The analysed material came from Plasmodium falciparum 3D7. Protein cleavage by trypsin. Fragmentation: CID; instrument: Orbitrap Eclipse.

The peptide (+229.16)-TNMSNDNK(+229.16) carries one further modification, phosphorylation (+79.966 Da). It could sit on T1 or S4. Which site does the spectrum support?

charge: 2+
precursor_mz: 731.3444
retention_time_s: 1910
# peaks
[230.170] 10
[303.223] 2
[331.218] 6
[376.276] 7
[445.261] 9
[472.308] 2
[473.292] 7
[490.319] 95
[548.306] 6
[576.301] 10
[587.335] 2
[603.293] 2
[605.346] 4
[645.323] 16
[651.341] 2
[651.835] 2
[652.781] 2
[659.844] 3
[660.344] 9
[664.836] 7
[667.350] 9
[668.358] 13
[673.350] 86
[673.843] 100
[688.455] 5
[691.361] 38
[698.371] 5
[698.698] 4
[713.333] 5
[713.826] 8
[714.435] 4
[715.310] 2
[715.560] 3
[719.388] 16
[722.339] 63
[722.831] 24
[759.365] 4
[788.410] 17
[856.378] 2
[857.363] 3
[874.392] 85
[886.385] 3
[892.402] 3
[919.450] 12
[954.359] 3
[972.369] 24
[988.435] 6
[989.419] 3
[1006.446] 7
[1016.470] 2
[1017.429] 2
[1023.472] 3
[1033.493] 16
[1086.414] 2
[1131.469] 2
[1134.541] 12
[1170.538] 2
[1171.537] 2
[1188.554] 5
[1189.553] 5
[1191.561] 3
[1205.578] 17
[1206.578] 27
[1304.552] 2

b1 at 331.218, b2 at 445.261 and b3 at 576.301 can be explained by S4 but not by T1. The modification is located at S4, i.e. (+229.16)-TNMS(+79.97)NDNK(+229.16).

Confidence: secure
Fragment assignments: 376.276 [y1], 490.319 [y2], 605.346 [y3], 719.388 [y4], 886.385 [y5], 1017.429 [y6], 1131.469 [y7], 331.218 [b1], 445.261 [b2], 576.301 [b3], 972.369 [b6], 1086.414 [b7], 472.308 [y2-H2O], 473.292 [y2-NH3], 587.335 [y3-H2O], 788.410 [y5-H3PO4], 919.450 [y6-H3PO4], 1033.493 [y7-H3PO4], 645.323 [b4-H3PO4], 759.365 [b5-H3PO4], 874.392 [b6-H3PO4], 954.359 [b6-H2O], 988.435 [b7-H3PO4], 303.223 [a1], 548.306 [a3], 722.339 [prec-H2O++], 722.831 [prec-NH3++], 230.170 [intact tag]